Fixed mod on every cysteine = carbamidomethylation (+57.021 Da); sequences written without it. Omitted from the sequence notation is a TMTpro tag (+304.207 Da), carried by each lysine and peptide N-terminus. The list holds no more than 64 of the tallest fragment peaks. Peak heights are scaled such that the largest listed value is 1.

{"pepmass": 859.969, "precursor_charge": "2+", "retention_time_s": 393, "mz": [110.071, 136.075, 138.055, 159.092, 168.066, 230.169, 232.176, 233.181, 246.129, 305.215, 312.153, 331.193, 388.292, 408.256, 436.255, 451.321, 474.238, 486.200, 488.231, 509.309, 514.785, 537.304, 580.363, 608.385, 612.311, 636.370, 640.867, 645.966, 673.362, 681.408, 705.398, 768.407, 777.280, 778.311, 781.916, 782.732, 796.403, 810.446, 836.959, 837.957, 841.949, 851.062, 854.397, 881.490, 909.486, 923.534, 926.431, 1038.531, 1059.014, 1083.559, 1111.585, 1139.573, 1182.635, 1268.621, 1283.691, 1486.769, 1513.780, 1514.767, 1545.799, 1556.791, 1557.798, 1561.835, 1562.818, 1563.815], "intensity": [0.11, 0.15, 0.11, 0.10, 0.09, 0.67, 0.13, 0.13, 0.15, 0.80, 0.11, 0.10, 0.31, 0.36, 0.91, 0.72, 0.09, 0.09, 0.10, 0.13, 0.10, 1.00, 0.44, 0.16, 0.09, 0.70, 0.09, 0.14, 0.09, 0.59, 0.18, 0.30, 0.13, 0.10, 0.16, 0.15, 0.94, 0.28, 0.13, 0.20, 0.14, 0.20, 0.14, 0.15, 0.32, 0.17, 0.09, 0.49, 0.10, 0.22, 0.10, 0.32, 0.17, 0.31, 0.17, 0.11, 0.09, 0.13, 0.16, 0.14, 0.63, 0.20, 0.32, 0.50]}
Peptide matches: {"MTVCLETEK": "99%"}
Theoretical neutral mass: 1717.9240 Da
Matched intensity: 59%
Protein: Biliverdin reductase A (BLVRA, P53004)
Organism: Homo sapiens
Neutral mass: 1717.923 Da
Order not fixed by the main ion series: none
Annotation: 305.215 is intact tag | 408.256 is a1 | 436.255 is b1 | 451.321 is y1 | 474.238 is internal TVCL | 509.309 is a2 | 537.304 is b2 | 580.363 is y2 | 608.385 is a3 | 636.370 is b3 | 681.408 is y3 | 768.407 is a4 | 796.403 is b4 | 810.446 is y4 | 881.490 is a5 | 909.486 is b5 | 923.534 is y5 | 1038.531 is b6 | 1083.559 is y6 | 1111.585 is a7 | 1139.573 is b7 | 1182.635 is y7 | 1268.621 is b8 | 1283.691 is y8

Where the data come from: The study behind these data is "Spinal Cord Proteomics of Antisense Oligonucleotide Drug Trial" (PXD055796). The sample originates from Homo sapiens. Recorded for this sample: run type: fraction series; material: spinal cord tissue; extract: high-pH reversed-phase peptide fraction; fraction: 86. Enzymatic digestion was performed using trypsin. Recorded with HCD fragmentation (instrument: Orbitrap Astral).